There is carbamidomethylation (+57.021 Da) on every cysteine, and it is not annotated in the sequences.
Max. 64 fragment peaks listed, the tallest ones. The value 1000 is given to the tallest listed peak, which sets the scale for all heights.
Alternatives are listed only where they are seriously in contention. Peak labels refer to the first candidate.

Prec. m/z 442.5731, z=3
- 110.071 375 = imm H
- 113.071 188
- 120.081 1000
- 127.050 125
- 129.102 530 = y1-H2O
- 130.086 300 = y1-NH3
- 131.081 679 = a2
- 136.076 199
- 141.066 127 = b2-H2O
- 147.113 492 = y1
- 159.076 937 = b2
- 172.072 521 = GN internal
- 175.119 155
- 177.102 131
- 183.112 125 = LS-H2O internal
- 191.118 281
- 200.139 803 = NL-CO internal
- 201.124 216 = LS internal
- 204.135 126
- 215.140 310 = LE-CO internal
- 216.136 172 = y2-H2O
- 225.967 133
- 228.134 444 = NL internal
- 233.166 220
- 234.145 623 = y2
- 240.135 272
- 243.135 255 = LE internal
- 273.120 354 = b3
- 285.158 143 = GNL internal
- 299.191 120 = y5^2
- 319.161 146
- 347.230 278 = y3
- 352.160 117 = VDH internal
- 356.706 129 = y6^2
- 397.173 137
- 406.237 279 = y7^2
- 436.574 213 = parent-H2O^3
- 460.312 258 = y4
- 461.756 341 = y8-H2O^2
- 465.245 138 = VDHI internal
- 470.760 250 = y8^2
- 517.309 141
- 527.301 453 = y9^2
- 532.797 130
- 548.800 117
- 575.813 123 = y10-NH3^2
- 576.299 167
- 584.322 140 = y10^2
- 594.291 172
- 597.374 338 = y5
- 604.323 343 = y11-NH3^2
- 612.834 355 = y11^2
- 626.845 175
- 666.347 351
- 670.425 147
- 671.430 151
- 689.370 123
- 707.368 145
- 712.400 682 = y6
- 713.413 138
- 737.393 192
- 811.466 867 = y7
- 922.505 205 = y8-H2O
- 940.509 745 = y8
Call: TGNLEVDHILSK [very high]
Monoisotopic mass: 1324.6987 Da
Mass error: -0.9 ppm
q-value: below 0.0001
Order not fixed by the main ion series: none

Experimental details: Species of origin: Scophthalmus maximus. Experimental condition: material: liver lipid droplets; time: 48 hours post-injection; treatment: PBS injection (control). Digested with trypsin. These are HCD spectra acquired on Q Exactive HF.